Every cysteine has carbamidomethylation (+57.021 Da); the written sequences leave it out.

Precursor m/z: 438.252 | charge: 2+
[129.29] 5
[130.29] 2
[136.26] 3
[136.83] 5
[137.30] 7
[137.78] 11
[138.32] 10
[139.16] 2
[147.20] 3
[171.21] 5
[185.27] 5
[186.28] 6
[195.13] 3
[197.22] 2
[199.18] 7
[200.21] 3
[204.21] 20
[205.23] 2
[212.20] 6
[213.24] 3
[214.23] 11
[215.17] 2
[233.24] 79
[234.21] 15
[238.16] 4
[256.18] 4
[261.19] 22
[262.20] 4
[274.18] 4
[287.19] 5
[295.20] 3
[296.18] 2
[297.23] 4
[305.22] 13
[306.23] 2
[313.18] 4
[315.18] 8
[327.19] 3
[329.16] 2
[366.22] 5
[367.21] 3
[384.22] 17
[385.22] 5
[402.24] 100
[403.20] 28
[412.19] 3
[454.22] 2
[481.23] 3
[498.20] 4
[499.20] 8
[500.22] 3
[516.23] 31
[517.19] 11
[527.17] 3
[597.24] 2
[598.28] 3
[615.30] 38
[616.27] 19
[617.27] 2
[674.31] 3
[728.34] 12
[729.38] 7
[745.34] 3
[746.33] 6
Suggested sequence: FLVNPTGK (99%)
Modifications: none; Elemental formula: C41H66N10O11; Theoretical neutral mass: 874.4913 Da; Bonds covered: 7 of 7; Protein's organism: Trichodesmium erythraeum; Measured neutral mass: 874.489 Da
Explained peaks: [(147.20, "y1+"), (204.21, "y2+"), (305.22, "y3+"), (402.24, "y4+"), (516.23, "y5+"), (615.30, "y6+"), (728.34, "y7+"), (261.19, "b2+"), (287.19, "y3-H2O+"), (384.22, "y4-H2O+"), (499.20, "y5-NH3+"), (598.28, "y6-NH3+"), (233.24, "a2+"), (403.20, "y4+ iso1"), (500.22, "y5-NH3+ iso1"), (517.19, "y5+ iso1"), (616.27, "y6+ iso1")]

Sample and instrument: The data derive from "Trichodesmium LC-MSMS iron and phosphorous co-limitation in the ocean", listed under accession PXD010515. organism=Trichodesmium erythraeum IMS101. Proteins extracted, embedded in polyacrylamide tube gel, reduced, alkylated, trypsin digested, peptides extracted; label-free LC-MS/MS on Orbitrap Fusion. Sample conditions: strain: IMS101. The peptides come from proteins digested with trypsin. The instrument used was Orbitrap Fusion. The fragment scans are low resolution (about ±0.5 m/z).